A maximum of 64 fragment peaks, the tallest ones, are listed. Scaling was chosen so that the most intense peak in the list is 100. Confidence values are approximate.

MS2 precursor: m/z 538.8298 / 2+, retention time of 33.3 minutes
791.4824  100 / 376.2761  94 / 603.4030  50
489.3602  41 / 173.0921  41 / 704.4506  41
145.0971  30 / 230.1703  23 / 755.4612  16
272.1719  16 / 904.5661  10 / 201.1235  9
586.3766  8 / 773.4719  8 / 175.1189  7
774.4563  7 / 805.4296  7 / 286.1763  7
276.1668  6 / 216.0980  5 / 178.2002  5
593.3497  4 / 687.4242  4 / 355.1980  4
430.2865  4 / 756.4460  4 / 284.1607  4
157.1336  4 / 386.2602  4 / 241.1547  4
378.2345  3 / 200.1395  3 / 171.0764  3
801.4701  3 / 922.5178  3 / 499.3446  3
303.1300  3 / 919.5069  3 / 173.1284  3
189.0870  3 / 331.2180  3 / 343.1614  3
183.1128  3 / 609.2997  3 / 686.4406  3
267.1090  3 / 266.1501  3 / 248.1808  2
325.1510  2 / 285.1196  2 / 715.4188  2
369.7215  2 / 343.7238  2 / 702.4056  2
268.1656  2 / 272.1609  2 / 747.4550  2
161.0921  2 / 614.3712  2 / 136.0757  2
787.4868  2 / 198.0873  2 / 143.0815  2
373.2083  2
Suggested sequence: TAISTNIK[TMT6plex] (prob. 0.99)
Formula: C44[13C]4H86N11[15N]O15 | Monoisotopic mass: 1075.6440 Da | Matched intensity: 79% | Backbone bonds with an ion: 6 of 7 | Observed mass: 1075.645 Da | Residues whose order the peaks leave open: T1-A2
Fragment ions:
791.4824  100 (y5) / 376.2761  94 (y1) / 603.4030  50 (y3)
489.3602  41 (y2) / 173.0921  41 (b2) / 704.4506  41 (y4)
145.0971  30 (a2) / 230.1703  23 (tag ion) / 755.4612  16 (none)
272.1719  16 (none) / 904.5661  10 (y6) / 201.1235  9 (internal IS)
586.3766  8 (y3-NH3) / 773.4719  8 (y5-H2O) / 175.1189  7 (none)
774.4563  7 (y5-NH3) / 805.4296  7 (none) / 286.1763  7 (b3)
276.1668  6 (none) / 216.0980  5 (internal TN) / 178.2002  5 (none)
593.3497  4 (none) / 687.4242  4 (y4-NH3) / 355.1980  4 (b4-H2O)
430.2865  4 (none) / 756.4460  4 (none) / 284.1607  4 (none)
157.1336  4 (none) / 386.2602  4 (none) / 241.1547  4 (none)
378.2345  3 (none) / 200.1395  3 (none) / 171.0764  3 (internal ST-H2O)
801.4701  3 (none) / 922.5178  3 (none) / 499.3446  3 (none)
303.1300  3 (internal STN) / 919.5069  3 (none) / 173.1284  3 (internal IS-CO)
189.0870  3 (internal ST) / 331.2180  3 (none) / 343.1614  3 (none)
183.1128  3 (internal IS-H2O) / 609.2997  3 (none) / 686.4406  3 (y4-H2O)
267.1090  3 (none) / 266.1501  3 (none) / 248.1808  2 (none)
325.1510  2 (none) / 285.1196  2 (internal STN-H2O) / 715.4188  2 (none)
369.7215  2 (none) / 343.7238  2 (y4-H2O++) / 702.4056  2 (none)
268.1656  2 (b3-H2O) / 272.1609  2 (internal AIS) / 747.4550  2 (none)
161.0921  2 (internal ST-CO) / 614.3712  2 (none) / 136.0757  2 (none)
787.4868  2 (none) / 198.0873  2 (internal TN-H2O) / 143.0815  2 (none)
373.2083  2 (b4)

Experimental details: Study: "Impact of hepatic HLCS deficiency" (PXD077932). Organism: Mus musculus. Experimental condition: run type: fraction series; material: liver; genotype: Hlcs floxed; time: 24 h fasted; tmt mix: eGFP-injected control and iCre-injected Hlcs liver knockout; fraction: 19. Proteolytic enzyme: trypsin. Acquisition details: instrument Orbitrap Fusion Lumos, fragmentation HCD.